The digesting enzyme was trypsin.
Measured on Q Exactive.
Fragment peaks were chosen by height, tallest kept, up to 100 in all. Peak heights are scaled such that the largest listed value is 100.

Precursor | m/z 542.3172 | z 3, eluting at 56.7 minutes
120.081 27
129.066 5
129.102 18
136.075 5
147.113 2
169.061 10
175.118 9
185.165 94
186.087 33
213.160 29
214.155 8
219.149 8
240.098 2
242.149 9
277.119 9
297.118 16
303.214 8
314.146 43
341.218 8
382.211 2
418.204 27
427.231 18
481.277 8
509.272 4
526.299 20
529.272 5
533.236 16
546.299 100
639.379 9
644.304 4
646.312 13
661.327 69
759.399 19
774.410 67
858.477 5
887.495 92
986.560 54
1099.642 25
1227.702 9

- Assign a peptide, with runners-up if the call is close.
  LVGQQLVLLDGGERK (99%)

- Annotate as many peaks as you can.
  129.10	y1-H2O
147.11	y1
185.17	a2
186.09	GQ internal
213.16	b2
214.16	QL-CO internal
242.15	QL internal
303.21	y2
314.15	GQQ internal
341.22	QLV internal
427.23	GQQL internal
509.27	b5-NH3
526.30	b5
529.27	y5-NH3
546.30	y5
639.38	b6
644.30	y6-NH3
661.33	y6
774.41	y7
887.50	y8
986.56	y9
1099.64	y10
1227.70	y11

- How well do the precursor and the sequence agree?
  theoretical_mz=542.3175; error=-0.6 ppm.

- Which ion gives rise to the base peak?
  The peak at m/z 546.299 is assigned to y5, which represents the last 5 residues (GGERK), charge 1+.

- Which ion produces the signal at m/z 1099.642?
  m/z 1099.642 = y10; the last 10 residues (LVLLDGGERK), charge 1+.

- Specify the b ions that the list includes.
  b2, b5 and b6.